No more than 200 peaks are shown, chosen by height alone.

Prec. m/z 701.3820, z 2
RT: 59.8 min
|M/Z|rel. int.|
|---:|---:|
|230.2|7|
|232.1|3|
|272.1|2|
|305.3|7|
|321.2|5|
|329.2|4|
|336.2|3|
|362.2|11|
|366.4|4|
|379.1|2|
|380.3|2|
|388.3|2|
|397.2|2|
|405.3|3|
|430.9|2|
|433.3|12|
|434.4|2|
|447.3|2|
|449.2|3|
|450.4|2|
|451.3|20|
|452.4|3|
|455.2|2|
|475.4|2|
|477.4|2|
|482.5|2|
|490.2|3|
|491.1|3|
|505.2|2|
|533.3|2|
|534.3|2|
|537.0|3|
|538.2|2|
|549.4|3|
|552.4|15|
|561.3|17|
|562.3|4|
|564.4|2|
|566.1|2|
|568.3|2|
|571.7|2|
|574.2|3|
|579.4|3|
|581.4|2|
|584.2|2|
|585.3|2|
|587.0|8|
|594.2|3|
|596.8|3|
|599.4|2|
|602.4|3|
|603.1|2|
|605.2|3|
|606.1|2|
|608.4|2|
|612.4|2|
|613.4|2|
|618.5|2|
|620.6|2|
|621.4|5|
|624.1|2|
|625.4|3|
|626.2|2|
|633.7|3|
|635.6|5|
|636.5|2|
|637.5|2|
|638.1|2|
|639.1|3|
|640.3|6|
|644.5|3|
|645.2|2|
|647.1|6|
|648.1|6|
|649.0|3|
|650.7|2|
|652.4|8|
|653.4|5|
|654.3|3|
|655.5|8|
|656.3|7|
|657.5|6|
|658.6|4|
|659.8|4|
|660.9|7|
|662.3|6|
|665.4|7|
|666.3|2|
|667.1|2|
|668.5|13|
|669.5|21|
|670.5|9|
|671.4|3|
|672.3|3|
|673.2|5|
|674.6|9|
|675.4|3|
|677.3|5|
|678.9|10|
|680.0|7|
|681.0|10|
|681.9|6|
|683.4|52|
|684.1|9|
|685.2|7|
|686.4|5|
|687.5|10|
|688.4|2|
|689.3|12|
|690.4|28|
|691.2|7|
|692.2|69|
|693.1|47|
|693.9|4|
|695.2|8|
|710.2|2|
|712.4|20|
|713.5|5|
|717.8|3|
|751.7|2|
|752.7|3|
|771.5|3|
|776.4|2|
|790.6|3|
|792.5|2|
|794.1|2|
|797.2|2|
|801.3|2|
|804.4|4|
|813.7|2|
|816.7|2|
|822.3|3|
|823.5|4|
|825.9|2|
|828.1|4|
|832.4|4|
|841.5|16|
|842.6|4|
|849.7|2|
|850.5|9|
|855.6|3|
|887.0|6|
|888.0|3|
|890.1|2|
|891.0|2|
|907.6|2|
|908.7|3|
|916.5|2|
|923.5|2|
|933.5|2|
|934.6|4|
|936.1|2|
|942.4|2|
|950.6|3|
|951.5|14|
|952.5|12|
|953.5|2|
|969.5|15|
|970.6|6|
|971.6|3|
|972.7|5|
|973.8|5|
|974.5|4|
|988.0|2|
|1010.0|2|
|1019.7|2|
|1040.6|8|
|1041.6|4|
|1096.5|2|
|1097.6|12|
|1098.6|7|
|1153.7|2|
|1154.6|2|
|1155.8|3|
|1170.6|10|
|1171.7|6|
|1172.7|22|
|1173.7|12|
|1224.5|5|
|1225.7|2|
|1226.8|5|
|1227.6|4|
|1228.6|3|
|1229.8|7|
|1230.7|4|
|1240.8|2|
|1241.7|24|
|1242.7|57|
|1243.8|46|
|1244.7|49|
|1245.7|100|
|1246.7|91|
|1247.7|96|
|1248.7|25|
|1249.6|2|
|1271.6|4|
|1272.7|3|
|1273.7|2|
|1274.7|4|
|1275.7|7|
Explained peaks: 451.3 -> y1 | 552.4 -> y2 | 712.4 -> y3 | 841.5 -> y4 | 969.5 -> y5 | 1040.6 -> y6 | 362.2 -> b1 | 433.3 -> b2 | 561.3 -> b3 | 690.4 -> b4 | 850.5 -> b5 | 951.5 -> b6 | 405.3 -> a2 | 692.2 -> precursor-18^2+ | 452.4 -> y1 M+1 | 562.3 -> b3 M+1 | 691.2 -> b4 M+1 | 713.5 -> y3 M+1 | 842.6 -> y4 M+1 | 970.6 -> y5 M+1 | 1041.6 -> y6 M+1
Possible identities: {"(tmtpro)-GAQEC(cam)TK(tmtpro)": 0.99}
Modified residues: a TMTpro tag on the N-terminus, carbamidomethylation on C5 and a TMTpro tag on K7
Formula: C46[13C]14H102N12[15N]4O19S
Theoretical neutral mass: 1400.7579 Da
Matched intensity: 19%
Source protein: Phosphatidylinositol 4,5-bisphosphate 3-kinase catalytic subunit alpha isoform (PIK3CA, P42336)
Location: 967-973
Order not fixed by the main ion series: none

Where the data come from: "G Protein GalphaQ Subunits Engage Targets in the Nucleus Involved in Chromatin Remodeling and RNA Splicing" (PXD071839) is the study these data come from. The origin of the sample is Homo sapiens. Biotin labeling (500 µM, 1 h), streptavidin pulldown, on-bead trypsin digestion, TMT10plex labeling, high-pH reversed-phase fractionation into 8 fractions; nano-LC C18 on Orbitrap Fusion with multinotch SPS-MS3; Proteome Discoverer 2.4. Recorded for this sample: strain: HEK293A; material: cells; extract: streptavidin pulldown of biotinylated proteins; multiplexed conditions: Galphaq(Q209L)-TurboID, Galphaq(wild type)-TurboID, TurboID-CaaX control. The peptides come from proteins digested with trypsin. MS/MS on Orbitrap Fusion, fragmentation by CID. Fragments were measured at unit resolution, so match them within 0.5 m/z.